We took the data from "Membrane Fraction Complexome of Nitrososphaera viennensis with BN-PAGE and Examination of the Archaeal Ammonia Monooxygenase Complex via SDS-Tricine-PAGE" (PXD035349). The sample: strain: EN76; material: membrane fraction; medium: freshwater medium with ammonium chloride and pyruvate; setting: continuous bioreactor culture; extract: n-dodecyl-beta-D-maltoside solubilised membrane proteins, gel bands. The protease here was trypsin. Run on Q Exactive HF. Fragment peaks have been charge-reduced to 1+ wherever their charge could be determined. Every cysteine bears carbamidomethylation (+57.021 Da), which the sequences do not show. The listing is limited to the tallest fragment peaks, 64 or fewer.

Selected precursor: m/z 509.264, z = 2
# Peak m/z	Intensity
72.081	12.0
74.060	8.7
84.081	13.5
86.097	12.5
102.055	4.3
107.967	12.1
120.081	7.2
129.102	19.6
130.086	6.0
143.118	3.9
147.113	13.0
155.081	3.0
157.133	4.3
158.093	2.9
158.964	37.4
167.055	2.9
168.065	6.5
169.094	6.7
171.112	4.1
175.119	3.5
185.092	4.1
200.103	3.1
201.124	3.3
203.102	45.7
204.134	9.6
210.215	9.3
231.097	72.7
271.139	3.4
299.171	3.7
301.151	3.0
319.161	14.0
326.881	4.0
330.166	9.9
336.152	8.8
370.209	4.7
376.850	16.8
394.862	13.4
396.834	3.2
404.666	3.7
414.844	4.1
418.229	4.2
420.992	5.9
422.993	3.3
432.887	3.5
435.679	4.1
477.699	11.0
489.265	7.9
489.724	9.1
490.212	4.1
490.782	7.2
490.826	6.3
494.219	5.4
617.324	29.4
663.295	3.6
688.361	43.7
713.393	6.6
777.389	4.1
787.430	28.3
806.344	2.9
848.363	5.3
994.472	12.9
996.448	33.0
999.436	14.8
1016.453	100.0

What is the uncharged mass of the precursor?
The calculation (m/z − 1.00728) × 2 returns 1016.513 Da.

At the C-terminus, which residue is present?
Lysine [K].

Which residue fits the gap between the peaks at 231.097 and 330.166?
The peaks are 99.069 apart, matching valine (V) with residue mass 99.068.

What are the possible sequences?
TEVAGAAVDGK (prob. 99%)

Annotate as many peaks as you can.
{"immonium V": 72.081, "a(1)": 74.060, "immonium K-NH3": 84.081, "immonium E": 102.055, "y(1)-H2O": 129.102, "y(1)-NH3": 130.086, "y(1)": 147.113, "internal AGA": 200.103, "a(2)": 203.102, "y(2)": 204.134, "b(2)": 231.097, "internal AGAA": 271.139, "internal VAGA": 299.171, "y(3)-H2O": 301.151, "y(3)": 319.161, "b(3)": 330.166, "y(4)": 418.229, "y(5)": 489.265, "y(7)": 617.324, "y(8)": 688.361, "y(9)": 787.430}

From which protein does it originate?
Kelch repeat-containing protein (NVIE_021080, A0A060HMI9), residues 64 to 74.

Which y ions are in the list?
y1, y2, y3, y4, y5, y7, y8 and y9.